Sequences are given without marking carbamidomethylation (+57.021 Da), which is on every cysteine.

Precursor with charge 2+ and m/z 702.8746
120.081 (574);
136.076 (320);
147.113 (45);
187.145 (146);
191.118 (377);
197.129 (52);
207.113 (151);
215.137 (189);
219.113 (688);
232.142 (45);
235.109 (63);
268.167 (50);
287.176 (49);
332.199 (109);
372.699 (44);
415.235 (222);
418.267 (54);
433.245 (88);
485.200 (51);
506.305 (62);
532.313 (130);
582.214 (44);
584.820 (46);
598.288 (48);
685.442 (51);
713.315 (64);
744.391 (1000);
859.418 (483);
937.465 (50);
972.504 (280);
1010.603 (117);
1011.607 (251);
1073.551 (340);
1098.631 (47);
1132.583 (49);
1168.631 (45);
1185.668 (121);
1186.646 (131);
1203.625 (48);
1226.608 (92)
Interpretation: FALTIDPDNSALK
ID confidence: near certain
Modifications: none; Precursor mass error: +3.6 ppm; Matched intensity: 68%; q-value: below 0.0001; Protein: Hydroxyacylglutathione hydrolase (gloB, Q57AW2); Order not fixed by the main ion series: F1-A2, P7-D8, S10-L12
Peak annotations:
120.081 (574) (immonium F);
136.076 (320) (unknown);
147.113 (45) (y1);
187.145 (146) (unknown);
191.118 (377) (a2);
197.129 (52) (unknown);
207.113 (151) (unknown);
215.137 (189) (unknown);
219.113 (688) (b2);
232.142 (45) (unknown);
235.109 (63) (unknown);
268.167 (50) (unknown);
287.176 (49) (unknown);
332.199 (109) (b3);
372.699 (44) (y7^2);
415.235 (222) (b4-H2O);
418.267 (54) (y4);
433.245 (88) (b4);
485.200 (51) (int PDNSA);
506.305 (62) (unknown);
532.313 (130) (y5);
582.214 (44) (unknown);
584.820 (46) (y11-H2O^2);
598.288 (48) (int PDNSAL);
685.442 (51) (unknown);
713.315 (64) (unknown);
744.391 (1000) (y7);
859.418 (483) (y8);
937.465 (50) (unknown);
972.504 (280) (y9);
1010.603 (117) (unknown);
1011.607 (251) (unknown);
1073.551 (340) (y10);
1098.631 (47) (unknown);
1132.583 (49) (unknown);
1168.631 (45) (y11-H2O);
1185.668 (121) (unknown);
1186.646 (131) (unknown);
1203.625 (48) (unknown);
1226.608 (92) (unknown)

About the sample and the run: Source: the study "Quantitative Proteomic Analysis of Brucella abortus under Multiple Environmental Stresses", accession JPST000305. The sample comes from Brucella abortus. Sample details: strain: 104-M; material: cells. enzyme=trypsin. Measured on Q Exactive.